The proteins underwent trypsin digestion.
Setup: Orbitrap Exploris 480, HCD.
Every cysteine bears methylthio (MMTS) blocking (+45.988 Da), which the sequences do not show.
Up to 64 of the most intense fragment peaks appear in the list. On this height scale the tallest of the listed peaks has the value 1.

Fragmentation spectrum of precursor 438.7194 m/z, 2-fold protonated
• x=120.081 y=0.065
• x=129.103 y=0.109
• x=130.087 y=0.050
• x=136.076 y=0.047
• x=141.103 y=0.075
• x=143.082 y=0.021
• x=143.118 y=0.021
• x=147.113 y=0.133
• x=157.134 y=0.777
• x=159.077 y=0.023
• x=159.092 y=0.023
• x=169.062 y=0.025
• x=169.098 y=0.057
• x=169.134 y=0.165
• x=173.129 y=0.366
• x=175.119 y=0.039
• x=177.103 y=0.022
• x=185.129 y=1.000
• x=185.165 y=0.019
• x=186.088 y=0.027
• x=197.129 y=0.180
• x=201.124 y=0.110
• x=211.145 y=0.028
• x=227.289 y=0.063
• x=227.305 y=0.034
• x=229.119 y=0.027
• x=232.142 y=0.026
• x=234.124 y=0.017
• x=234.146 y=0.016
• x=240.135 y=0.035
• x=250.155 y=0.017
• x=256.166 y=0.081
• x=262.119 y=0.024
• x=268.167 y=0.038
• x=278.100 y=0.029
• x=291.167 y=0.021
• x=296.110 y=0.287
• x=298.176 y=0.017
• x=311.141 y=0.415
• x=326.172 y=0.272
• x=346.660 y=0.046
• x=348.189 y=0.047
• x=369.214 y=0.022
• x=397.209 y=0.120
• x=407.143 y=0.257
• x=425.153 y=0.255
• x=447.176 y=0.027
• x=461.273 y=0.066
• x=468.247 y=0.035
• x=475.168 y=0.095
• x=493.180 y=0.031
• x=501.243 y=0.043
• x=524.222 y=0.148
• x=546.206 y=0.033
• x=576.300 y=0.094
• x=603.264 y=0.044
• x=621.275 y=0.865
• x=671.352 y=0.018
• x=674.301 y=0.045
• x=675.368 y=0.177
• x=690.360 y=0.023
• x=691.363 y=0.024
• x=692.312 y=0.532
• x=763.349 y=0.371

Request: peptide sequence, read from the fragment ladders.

The 2+ precursor at m/z 438.7194 corresponds to a neutral mass of 875.424 Da.

y ladder, read from the C-terminal end, beginning with water plus a proton (19.018):
y1 147.113: +128.095 = K
y2 296.110: +148.997 = C(+45.99)
y3 425.153: +129.043 = E
y4 524.222: +99.069 = V
y5 621.275: +97.053 = P
y6 692.312: +71.037 = A
y7 763.349: +71.037 = A
From the end of the y ladder to the whole peptide (MH+): 113.08 = L/I

From a start of one proton (1.007), the b ions read from the N-terminal end:
b2 185.129: +184.122 = a gap consistent with A + L/I
b3 256.166: +71.037 = A

With a calculated mass of 875.424 Da, LAAPVECK is the matched peptide. Caveat: nothing in these steps tells L from I.

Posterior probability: 0.99
Assigned peaks:
129.103	y1-H2O
130.087	y1-NH3
141.103	int(AP-CO)
143.082	int(AA)
147.113	y1
157.134	a2
169.098	int(AP)
169.134	int(PV-CO)
185.129	b2
197.129	int(PV)
201.124	int(VE-CO)
229.119	int(VE)
240.135	int(AAP)
256.166	b3
268.167	int(APV)
278.100	y2-H2O
296.110	y2
311.141	y5++
326.172	int(PVE)
346.660	y6++
397.209	int(APVE)
407.143	y3-H2O
425.153	y3
475.168	int(PVEC)
524.222	y4
603.264	y5-H2O
621.275	y5
674.301	y6-H2O
692.312	y6
763.349	y7